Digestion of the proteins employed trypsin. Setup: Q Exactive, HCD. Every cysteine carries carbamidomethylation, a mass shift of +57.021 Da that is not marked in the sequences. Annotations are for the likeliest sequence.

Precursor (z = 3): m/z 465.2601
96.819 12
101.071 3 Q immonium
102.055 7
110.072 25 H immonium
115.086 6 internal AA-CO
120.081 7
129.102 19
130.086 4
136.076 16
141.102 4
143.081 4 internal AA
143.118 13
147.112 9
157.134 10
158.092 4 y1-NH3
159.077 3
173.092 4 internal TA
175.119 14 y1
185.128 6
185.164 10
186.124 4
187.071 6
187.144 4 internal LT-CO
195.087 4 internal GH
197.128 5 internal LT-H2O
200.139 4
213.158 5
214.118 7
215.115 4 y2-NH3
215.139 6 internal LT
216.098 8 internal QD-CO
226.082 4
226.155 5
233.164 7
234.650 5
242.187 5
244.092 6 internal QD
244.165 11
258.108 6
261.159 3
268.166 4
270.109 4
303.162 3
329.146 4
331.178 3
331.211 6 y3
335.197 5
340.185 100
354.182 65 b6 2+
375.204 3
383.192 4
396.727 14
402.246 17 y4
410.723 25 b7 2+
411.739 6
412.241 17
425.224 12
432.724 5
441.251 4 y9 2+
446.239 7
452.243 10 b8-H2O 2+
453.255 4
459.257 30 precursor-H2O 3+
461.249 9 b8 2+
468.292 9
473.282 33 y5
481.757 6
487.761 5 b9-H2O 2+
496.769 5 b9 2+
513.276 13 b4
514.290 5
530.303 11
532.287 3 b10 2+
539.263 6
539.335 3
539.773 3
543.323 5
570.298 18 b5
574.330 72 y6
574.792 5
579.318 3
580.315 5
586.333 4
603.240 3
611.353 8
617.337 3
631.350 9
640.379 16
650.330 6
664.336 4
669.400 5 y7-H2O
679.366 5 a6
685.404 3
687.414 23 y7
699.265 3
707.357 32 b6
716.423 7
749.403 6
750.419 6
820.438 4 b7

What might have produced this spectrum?
1. LRQDGHLTAAVGR (confidence 99%)

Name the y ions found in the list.
y1, y3, y4, y5, y6, y7 and y9.